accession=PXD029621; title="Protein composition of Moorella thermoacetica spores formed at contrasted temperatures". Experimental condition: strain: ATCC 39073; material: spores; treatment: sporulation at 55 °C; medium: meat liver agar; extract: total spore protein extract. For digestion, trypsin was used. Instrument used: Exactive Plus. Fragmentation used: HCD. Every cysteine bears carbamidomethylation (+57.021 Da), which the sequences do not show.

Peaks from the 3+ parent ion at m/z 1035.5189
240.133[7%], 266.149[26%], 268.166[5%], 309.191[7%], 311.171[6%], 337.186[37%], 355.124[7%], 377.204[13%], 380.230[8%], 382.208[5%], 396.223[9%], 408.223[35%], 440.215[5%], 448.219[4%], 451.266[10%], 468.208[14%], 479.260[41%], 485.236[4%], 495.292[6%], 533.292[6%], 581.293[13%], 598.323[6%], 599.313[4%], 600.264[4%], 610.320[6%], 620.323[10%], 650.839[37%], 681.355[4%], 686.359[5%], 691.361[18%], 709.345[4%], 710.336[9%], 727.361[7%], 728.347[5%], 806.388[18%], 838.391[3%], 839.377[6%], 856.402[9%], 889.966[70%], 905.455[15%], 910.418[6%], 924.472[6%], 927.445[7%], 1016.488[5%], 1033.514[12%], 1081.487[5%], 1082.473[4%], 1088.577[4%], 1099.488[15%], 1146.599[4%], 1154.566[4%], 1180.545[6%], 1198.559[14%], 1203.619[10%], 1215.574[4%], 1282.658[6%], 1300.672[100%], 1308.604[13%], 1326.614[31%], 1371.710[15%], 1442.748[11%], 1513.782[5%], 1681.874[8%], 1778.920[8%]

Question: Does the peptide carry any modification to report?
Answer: Negative.

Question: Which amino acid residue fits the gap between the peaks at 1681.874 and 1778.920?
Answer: Subtraction gives 97.046, which matches the residue mass of proline (P) (97.053).

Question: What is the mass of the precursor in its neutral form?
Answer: 3103.535 Da, from (m/z − 1.00728) × 3.

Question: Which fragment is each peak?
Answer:
240.133 → int PAA
266.149 → int PPA
268.166 → int PGL
311.171 → int PAAA
337.186 → int PPAA
355.124 → b_4-NH3
377.204 → y_3
382.208 → int PAAAA
396.223 → int PGLQ
408.223 → int PPAAA
440.215 → int DVQP
468.208 → b_5-NH3
479.260 → int PPAAAA
485.236 → b_5
495.292 → int PGLQV
533.292 → y_5
581.293 → b_6-NH3
598.323 → b_6
610.320 → int PGLQVD
620.323 → y_6
650.839 → y_13^2+
686.359 → y_14^2+
691.361 → y_7
709.345 → b_7-H2O
710.336 → b_7-NH3
727.361 → b_7
806.388 → y_8
838.391 → b_8-H2O
839.377 → b_8-NH3
856.402 → b_8
889.966 → y_19^2+
905.455 → y_9
910.418 → b_9-NH3
927.445 → b_9
1016.488 → y_10-NH3
1033.514 → y_10
1081.487 → b_11-H2O
1099.488 → b_11
1146.599 → y_11
1180.545 → b_12-H2O
1198.559 → b_12
1203.619 → y_12
1282.658 → y_13-H2O
1300.672 → y_13
1308.604 → b_13-H2O
1326.614 → b_13
1371.710 → y_14
1442.748 → y_15
1513.782 → y_16
1681.874 → y_18
1778.920 → y_19

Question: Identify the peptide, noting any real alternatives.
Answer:
* QAGDLLEEAGDVQPPAAAAPGLQVDASGVTEK (99%)